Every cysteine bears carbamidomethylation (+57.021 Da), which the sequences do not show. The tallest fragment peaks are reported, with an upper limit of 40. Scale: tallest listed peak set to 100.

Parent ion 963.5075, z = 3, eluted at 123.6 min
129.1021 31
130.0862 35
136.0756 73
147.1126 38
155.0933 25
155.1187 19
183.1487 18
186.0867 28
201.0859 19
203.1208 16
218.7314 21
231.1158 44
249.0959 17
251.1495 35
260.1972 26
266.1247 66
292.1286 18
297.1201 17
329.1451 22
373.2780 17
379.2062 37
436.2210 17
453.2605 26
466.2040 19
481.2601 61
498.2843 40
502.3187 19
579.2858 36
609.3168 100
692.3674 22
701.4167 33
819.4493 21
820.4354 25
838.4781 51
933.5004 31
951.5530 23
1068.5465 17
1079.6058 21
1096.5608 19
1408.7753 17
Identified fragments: 609.3168 -> b5, 136.0756 -> imm(Y), 266.1247 -> internal HQ, 481.2601 -> b4, 838.4781 -> y7, 231.1158 -> b2, 147.1126 -> y1, 379.2062 -> internal IHQ, 130.0862 -> y1-17, 251.1495 -> internal IH, 701.4167 -> y6, 129.1021 -> y1-18, 933.5004 -> b9, 186.0867 -> internal QG, 453.2605 -> a4, 260.1972 -> y2, 951.5530 -> y8, 329.1451 -> internal AQE, 1079.6058 -> y9, 819.4493 -> b7, 466.2040 -> internal HAQE, 502.3187 -> y4, 1096.5608 -> b10, 292.1286 -> internal YQ, 373.2780 -> y3, 1408.7753 -> y12, 203.1208 -> a2
Peptide call: VMIHQPLGGYQGQATDIQIHAQEILK [firm, 99%]
Mass error: -0.3 ppm; Protein: ATP-dependent Clp protease proteolytic subunit (clpP, B4EU53); Location: 133-158; Organism: Proteus mirabilis; Observed mass: 2887.501 Da; Order not fixed by the main ion series: V1-M2, I3-H4, P6-L7, Q11-A14, T15-I17, A21-Q22

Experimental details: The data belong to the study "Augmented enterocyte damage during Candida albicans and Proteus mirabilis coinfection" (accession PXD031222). The study's record names Candida albicans and Proteus mirabilis HI4320. The protease here was trypsin. Mass spectrometer: Q Exactive HF.